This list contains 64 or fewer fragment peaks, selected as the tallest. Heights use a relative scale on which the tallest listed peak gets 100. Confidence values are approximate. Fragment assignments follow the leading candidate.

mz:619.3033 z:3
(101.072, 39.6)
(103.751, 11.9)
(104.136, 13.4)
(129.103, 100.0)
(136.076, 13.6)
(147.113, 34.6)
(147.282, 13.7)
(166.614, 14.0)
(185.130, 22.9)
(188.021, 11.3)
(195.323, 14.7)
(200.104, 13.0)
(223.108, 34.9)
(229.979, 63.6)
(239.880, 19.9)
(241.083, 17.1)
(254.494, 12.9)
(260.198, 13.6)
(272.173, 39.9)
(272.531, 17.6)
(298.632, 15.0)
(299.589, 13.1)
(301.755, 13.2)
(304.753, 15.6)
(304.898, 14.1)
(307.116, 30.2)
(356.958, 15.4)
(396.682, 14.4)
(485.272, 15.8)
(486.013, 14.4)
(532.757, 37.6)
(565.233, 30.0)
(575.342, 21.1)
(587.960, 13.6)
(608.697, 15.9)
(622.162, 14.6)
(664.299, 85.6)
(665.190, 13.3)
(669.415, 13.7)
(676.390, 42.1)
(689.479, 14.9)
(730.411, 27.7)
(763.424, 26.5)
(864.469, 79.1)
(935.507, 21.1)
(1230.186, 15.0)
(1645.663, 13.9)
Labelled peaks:
  147.113 y1
  260.198 y2
  575.342 y5
  676.390 y6
  763.424 y7
  864.469 y8
  935.507 y9
  565.233 b5
  664.299 b6
  396.682 b7(2+)
  129.103 y1-H2O
  101.072 imm(Q)
Possible identities:
- M[Oxidation]KDSSVQEATSTSDILK (prob. 0.99)
Modifications: oxidation on M1
Calculated monoisotopic mass: 1854.8881 Da
Share of listed intensity explained: 43%
Cleavages seen: 10 of 16
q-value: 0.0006
Species: Mus musculus

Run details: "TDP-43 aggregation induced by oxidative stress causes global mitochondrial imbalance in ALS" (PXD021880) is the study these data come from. The sample material stems from Mus musculus. Proteolytic enzyme: trypsin. For these measurements the instrument was Q Exactive HF. Fragments with a clear isotope pattern were recalculated as singly charged ions.